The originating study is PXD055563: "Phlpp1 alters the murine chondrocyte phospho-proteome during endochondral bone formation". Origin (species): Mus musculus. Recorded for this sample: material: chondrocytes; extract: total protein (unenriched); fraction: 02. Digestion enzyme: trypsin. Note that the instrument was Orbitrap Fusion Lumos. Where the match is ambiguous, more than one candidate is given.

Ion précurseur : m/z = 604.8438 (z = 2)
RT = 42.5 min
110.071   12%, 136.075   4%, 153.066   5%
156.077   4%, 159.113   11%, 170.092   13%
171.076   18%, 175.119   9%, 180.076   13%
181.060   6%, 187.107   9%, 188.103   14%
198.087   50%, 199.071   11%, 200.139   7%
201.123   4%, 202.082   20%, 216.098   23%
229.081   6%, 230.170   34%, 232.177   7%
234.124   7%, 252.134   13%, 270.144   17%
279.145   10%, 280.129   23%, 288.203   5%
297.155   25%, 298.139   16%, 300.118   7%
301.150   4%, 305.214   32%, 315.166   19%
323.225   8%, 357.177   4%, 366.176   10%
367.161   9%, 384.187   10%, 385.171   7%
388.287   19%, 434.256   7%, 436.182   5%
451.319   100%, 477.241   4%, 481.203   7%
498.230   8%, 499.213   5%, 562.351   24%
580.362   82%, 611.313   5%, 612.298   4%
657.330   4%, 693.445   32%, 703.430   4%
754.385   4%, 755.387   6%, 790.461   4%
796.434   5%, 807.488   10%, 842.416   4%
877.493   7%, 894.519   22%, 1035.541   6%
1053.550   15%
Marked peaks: 451.32 y1; 580.36 y2; 693.45 y3; 807.49 y4; 894.52 y5; 216.10 b2; 315.17 b3; 562.35 y2-H2O; 790.46 y4-NH3; 877.49 y5-NH3; 198.09 b2-H2O; 199.07 b2-NH3; 297.16 b3-H2O; 298.14 b3-NH3; 384.19 b4-H2O; 385.17 b4-NH3; 498.23 b5-H2O; 499.21 b5-NH3; 611.31 b6-H2O; 612.30 b6-NH3; 188.10 a2; 159.11 internal SV-CO; 187.11 internal SV; 202.08 internal SN; 301.15 internal VSN; 357.18 internal NLE; 305.21 whole tag
Candidate: QSVSNLEK(+304.21) [firm]
Theoretical neutral mass: 1207.6733 Da
Precursor error: -0.2 ppm
From protein: Myosin-9 (Myh9, Q8VDD5)
Taxon: Mus musculus
Order not fixed by the main ion series: Q1-S2